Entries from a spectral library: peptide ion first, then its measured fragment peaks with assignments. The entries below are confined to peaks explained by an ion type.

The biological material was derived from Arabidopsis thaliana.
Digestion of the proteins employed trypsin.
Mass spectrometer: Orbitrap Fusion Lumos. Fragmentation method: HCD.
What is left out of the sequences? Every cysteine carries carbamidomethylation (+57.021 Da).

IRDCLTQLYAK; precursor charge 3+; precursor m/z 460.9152
BEGIN PEAKS
peak 129.103 63 y_1-H2O
peak 130.087 26 y_1-NH3
peak 136.076 100 immonium Y
peak 147.113 58 y_1
peak 201.124 16 y_2-NH3
peak 218.151 33 y_2
peak 380.197 23 b_6^2
peak 381.214 35 y_3
peak 385.221 10 b_3
peak 435.220 11 b_7-H2O^2
peak 454.913 9 prec-H2O^3
peak 494.298 34 y_4
peak 517.256 13 a_4
peak 545.252 83 b_4
peak 605.332 28 y_5-NH3
peak 622.357 28 y_5
peak 630.340 23 a_5
peak 658.330 44 b_5
peak 723.404 34 y_6
peak 741.371 11 b_6-H2O
peak 887.437 11 b_7
END PEAKS
P(correct): 99%

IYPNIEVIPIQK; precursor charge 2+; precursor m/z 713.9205
BEGIN PEAKS
peak 129.102 30 y_1-H2O
peak 136.076 36 immonium Y
peak 147.113 18 y_1
peak 249.160 39 a_2
peak 275.172 13 y_2
peak 277.155 10 b_2
peak 325.188 33 internal PNI
peak 339.204 11 internal PIQ
peak 357.177 27 internal NIE
peak 454.231 21 internal PNIE
peak 485.309 100 y_4
peak 553.299 22 internal PNIEV
peak 575.847 52 y_10^2
peak 598.395 22 y_5
peak 666.384 18 internal PNIEVI
peak 697.463 19 y_6
peak 826.505 39 y_7
peak 924.517 42 b_8-H2O
peak 939.587 28 y_8
peak 1053.622 17 y_9
peak 1150.682 23 y_10
END PEAKS
P(correct): 99%

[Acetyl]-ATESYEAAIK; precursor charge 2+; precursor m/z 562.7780
BEGIN PEAKS
peak 129.102 17 y_1-H2O
peak 136.076 63 immonium Y
peak 147.113 29 y_1
peak 197.092 24 b_2-H2O
peak 215.103 18 b_2
peak 260.197 16 y_2
peak 326.135 30 b_3-H2O
peak 331.235 10 y_3
peak 402.272 17 y_4
peak 413.167 12 b_4-H2O
peak 531.314 18 y_5
peak 694.378 32 y_6
peak 781.410 100 y_7
peak 910.453 26 y_8
END PEAKS
P(correct): 99%